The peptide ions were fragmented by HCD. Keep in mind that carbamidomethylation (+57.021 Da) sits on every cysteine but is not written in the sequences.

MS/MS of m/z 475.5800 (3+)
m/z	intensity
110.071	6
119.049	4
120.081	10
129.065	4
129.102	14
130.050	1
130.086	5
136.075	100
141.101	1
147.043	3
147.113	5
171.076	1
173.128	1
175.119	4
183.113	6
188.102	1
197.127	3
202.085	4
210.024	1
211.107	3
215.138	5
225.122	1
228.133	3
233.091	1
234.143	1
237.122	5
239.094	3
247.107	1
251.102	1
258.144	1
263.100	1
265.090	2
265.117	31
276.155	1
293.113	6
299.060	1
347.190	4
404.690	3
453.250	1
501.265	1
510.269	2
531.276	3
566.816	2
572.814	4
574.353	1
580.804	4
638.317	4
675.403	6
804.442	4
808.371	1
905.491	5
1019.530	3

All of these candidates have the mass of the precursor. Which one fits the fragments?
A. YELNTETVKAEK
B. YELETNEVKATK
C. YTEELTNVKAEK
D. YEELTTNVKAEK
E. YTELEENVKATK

A (YELNTETVKAEK). Matching b and y ions: 12 for A, 6 for B, 6 for C, 6 for D and 3 for E.

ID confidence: 0.99
Peak labels: imm Y 136.075; a2 265.117; y1-H2O 129.102; y6 675.403; b2 293.113; y1-NH3 130.086; y8 905.491; y1 147.113; y3 347.190; y7 804.442; int(LN) 228.133; y9 1019.530; y10²⁺ 566.816; y9²⁺ 510.269; y2-H2O 258.144; y9-H2O²⁺ 501.265; y8²⁺ 453.250; y5 574.353; y2 276.155